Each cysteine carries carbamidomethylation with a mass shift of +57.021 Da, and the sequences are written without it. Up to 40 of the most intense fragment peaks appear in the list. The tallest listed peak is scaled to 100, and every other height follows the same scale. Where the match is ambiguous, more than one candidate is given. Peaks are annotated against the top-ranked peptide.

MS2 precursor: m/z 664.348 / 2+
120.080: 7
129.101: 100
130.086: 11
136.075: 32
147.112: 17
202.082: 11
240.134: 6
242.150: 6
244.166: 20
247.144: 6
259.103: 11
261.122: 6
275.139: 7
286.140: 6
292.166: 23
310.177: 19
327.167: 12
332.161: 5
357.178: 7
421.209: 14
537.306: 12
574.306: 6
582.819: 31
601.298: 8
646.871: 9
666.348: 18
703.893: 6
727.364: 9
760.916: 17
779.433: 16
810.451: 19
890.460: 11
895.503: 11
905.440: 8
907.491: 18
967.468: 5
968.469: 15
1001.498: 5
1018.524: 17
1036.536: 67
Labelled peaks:
  147.112 y1 +K
  310.177 y2 +Y
  537.306 y4 +NL
  666.348 y5 +E
  779.433 y6 +I
  907.491 y7 +Q
  1036.536 y8 +E
  582.819 y9(2+) +K
  292.166 b2 +YK
  421.209 b3 +E
  905.440 b7
  1018.524 b8 +L
  129.101 y1-H2O
  130.086 y1-NH3
  890.460 y7-NH3
  574.306 y9-NH3(2+)
  275.139 b2-NH3
  1001.498 b8-NH3
  242.150 QI internal
  357.178 IEN internal
  136.075 imm. Y
Interpretation: YKEQIENLYK
Reliability: 99%
Matched intensity: 70%; Cleavages seen: 9 of 9; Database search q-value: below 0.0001; Source protein: Acyl-activating enzyme 16 (KIW84_071919, A0A9D4ZWQ7); Taxon: Pisum sativum; Residues the ladder does not order: none

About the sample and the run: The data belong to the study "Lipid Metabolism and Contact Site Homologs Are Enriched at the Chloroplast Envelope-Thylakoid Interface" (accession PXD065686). Species: Lathyrus oleraceus. Recorded for this sample: material: chloroplast membrane fraction; extract: sucrose gradient membrane fraction, in-gel tryptic digest. Digestion of the proteins employed trypsin. Acquisition instrument: Orbitrap Eclipse.